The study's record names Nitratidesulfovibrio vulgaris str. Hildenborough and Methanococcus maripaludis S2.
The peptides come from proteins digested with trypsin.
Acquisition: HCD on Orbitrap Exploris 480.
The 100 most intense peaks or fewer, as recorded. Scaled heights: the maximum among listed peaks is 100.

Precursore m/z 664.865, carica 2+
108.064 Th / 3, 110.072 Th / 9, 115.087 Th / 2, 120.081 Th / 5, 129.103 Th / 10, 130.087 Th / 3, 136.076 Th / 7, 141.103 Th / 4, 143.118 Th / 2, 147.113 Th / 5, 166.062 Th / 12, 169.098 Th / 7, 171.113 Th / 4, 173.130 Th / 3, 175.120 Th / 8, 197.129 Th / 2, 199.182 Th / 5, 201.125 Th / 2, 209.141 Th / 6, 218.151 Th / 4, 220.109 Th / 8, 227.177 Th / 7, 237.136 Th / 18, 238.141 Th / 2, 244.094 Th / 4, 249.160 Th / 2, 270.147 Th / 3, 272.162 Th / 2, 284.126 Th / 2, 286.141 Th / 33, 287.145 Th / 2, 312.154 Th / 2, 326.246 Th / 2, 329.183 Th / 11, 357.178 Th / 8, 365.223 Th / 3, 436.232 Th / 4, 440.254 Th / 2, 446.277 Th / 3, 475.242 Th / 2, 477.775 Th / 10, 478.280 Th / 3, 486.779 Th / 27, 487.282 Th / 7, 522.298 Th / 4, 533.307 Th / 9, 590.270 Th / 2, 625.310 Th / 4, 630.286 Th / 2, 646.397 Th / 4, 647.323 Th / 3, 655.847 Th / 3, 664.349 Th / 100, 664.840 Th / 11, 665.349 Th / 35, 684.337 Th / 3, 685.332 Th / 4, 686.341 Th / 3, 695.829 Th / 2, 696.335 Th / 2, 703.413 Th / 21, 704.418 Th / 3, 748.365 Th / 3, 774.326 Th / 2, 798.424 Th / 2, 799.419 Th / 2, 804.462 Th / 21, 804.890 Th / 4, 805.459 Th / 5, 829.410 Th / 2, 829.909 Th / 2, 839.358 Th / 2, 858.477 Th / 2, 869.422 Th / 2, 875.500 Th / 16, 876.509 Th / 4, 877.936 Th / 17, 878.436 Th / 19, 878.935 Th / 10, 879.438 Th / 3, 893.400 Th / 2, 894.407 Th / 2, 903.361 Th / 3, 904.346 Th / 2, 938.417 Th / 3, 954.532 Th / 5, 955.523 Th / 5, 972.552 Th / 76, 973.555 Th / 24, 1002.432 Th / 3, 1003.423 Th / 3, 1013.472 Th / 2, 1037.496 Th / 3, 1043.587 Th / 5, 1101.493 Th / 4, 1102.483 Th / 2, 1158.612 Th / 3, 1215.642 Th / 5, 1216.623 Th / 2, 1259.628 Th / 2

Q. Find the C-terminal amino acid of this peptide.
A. Arginine, symbol R.

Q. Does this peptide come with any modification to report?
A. No modifications to list.

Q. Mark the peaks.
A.
y1 +R: 175.12
y4 +ASL: 446.28
y5 +S: 533.31
y6 +L: 646.40
y7 +G: 703.41
y8 +T: 804.46
y9 +A: 875.50
y10 +P: 972.55
y10++: 486.78
y11 +A: 1043.59
y11++: 522.30
y12 +D: 1158.61
y13 +G: 1215.64
b2 +LG: 171.11
b3 +D: 286.14
b4 +A: 357.18
y9-NH3: 858.48
y10-H2O: 954.53
y10-NH3: 955.52
y10-H2O++: 477.78
a2: 143.12
a4: 329.18
internal AP-CO: 141.10
internal AP: 169.10
internal LS-CO: 173.13
internal LS: 201.13
internal GDA: 244.09
internal PAT: 270.15
internal TGL: 272.16
internal DAP: 284.13
internal PATGL: 440.25
b3 iso1: 287.15
y10-H2O++ iso1: 478.28
y10++ iso1: 487.28
y7 iso1: 704.42
y8 iso1: 805.46
y9 iso1: 876.51
y10 iso1: 973.56

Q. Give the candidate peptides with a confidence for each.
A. LGDAPATGLSASLR, 99%

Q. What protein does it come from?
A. tRNA uridine 5-carboxymethylaminomethyl modification enzyme MnmG (mnmG, Q72B11, Nitratidesulfovibrio vulgaris), residues 181 to 194.

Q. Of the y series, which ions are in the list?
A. y1, y4, y5, y6, y7, y8, y9, y10, y11, y12 and y13.

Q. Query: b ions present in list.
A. b2, b3 and b4.